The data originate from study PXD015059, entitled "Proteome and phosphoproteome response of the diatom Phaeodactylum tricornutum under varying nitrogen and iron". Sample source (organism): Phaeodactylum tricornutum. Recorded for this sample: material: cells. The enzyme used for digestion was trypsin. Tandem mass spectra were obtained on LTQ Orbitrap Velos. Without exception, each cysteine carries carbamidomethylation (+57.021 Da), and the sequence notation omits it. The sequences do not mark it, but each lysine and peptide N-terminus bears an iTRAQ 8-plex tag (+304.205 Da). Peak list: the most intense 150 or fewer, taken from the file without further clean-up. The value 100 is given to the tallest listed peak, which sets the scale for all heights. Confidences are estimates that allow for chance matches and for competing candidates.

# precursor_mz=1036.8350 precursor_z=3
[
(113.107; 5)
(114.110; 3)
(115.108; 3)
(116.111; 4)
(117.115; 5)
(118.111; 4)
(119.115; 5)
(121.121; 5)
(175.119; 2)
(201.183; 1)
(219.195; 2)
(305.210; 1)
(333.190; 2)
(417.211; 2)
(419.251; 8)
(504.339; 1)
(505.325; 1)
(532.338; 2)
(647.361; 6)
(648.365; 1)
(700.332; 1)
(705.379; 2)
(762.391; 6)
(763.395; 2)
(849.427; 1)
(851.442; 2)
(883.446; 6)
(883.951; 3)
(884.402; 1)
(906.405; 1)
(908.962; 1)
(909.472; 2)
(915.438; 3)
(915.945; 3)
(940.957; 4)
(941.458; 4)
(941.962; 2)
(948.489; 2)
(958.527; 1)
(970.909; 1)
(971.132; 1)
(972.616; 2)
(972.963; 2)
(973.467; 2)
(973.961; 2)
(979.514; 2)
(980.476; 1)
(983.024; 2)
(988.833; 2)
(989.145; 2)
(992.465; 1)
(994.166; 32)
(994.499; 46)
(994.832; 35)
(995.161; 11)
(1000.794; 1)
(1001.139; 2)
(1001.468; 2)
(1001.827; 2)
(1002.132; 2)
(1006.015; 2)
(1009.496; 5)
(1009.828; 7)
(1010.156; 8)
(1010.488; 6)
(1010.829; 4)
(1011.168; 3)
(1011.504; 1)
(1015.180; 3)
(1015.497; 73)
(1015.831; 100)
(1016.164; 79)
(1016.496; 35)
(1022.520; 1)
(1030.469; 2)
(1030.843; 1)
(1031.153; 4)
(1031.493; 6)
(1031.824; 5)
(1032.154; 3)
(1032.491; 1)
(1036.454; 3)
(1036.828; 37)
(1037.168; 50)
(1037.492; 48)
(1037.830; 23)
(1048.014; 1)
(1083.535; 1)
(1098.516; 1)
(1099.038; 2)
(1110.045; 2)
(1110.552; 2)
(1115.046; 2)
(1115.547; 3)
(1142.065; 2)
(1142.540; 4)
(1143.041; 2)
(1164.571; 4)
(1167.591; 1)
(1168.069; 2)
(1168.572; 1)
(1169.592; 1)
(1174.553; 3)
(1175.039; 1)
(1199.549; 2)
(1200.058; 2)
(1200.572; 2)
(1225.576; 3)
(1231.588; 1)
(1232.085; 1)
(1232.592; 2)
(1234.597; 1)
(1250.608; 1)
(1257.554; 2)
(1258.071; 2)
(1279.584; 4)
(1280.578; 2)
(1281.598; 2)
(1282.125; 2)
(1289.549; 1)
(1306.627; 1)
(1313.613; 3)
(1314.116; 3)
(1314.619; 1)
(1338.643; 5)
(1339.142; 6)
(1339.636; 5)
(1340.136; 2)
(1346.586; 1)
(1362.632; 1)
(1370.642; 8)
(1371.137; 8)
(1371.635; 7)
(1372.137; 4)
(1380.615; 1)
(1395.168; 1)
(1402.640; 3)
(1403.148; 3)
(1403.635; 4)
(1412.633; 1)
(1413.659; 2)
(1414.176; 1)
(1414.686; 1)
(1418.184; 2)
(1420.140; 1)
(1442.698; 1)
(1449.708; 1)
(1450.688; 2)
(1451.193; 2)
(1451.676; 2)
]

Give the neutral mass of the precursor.
The m/z less the proton mass (1.00728), all multiplied by 3, is 3107.483 Da.

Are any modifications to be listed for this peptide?
Yes. Present: oxidation on M10 and oxidation on M18.

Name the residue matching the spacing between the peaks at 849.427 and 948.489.
A difference of 99.062 is observed; it matches valine (V), residue mass 99.068.

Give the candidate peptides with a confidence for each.
NLDDSVTDDM[Oxidation]LRDEFAVM[Oxidation]GTITSAR
Confidence: 99%

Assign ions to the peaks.
175.119 is y1, 333.190 is y3, 705.379 is y7, 1022.520 is y10, 1169.592 is y11, 1413.659 is y13, 915.438 is y16++, 972.963 is y17++, 1030.469 is y18++, 419.251 is b1, 532.338 is b2, 647.361 is b3, 762.391 is b4, 849.427 is b5, 948.489 is b6, 1164.571 is b8, 1279.584 is b9, 1281.598 is b20++, 417.211 is y4-NH3, 958.527 is y10-CH4SO, 883.446 is y16-CH4SO++, 940.957 is y17-CH4SO++, 1362.632 is b10-CH4SO, 504.339 is a2, 1015.497 is prec-CH4SO+++, 1030.843 is prec-H2O+++, 1031.153 is prec-NH3+++, 1036.828 is prec+++, 305.210 is whole tag, 113.107 is tag reporter, 114.110 is tag reporter, 115.108 is tag reporter, 116.111 is tag reporter, 117.115 is tag reporter, 118.111 is tag reporter, 119.115 is tag reporter, 121.121 is tag reporter, 648.365 is b3 M+1, 763.395 is b4 M+1, 883.951 is y16-CH4SO++ M+1, 915.945 is y16++ M+1, 941.458 is y17-CH4SO++ M+1, 941.962 is y17-CH4SO++ M+2, 973.467 is y17++ M+1, 973.961 is y17++ M+2, 1015.831 is prec-CH4SO+++ M+1, 1016.164 is prec-CH4SO+++ M+2, 1016.496 is prec-CH4SO+++ M+3, 1031.493 is prec-NH3+++ M+1, 1031.824 is prec-NH3+++ M+2, 1032.154 is prec-NH3+++ M+3, 1037.168 is prec+++ M+1, 1280.578 is b9 M+1

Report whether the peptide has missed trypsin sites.
1, C-terminal to R12.

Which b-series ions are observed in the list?
b1, b2, b3, b4, b5, b6, b8, b9 and b20.

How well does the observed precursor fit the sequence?
Against the calculated m/z of 1036.8304, the error is +4.4 ppm.